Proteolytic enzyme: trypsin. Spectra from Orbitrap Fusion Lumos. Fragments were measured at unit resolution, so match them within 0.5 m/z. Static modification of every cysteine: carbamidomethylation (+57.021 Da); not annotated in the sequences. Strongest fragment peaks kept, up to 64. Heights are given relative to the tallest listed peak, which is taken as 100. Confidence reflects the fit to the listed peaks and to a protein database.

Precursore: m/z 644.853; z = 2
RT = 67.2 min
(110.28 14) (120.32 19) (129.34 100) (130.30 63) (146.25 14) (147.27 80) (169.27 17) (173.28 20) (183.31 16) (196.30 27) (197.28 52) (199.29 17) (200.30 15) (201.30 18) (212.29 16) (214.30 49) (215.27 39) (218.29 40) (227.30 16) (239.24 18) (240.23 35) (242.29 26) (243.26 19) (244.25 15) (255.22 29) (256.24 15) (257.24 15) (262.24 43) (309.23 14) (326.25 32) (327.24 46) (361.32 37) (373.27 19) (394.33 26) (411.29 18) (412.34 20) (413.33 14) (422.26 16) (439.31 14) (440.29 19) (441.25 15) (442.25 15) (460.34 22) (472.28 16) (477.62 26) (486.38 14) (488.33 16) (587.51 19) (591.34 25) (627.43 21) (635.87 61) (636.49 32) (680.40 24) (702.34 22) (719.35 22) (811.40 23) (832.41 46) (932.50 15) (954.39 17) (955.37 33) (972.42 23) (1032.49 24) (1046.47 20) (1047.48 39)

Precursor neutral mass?
1287.691 Da, from (m/z − 1.00728) × 2.

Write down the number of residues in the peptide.
11 residues long.

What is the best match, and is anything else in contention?
#1 QQSILQMVVDK (prob. 99%)

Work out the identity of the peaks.
y1 (147.27), precursor-H2O++ (635.87), y7 (832.41), b3-NH3 (327.24), y2 (262.24), y3 (361.32), b2-NH3 (240.23), b3-H2O (326.25), y5 (591.34), y9 (1032.49), b6-H2O (680.40), b7-H2O (811.40), y4 (460.34), y6 (719.35), b4-NH3 (440.29), b2-H2O (239.24), b2 (257.24), b4-H2O (439.31)

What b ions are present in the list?
b2.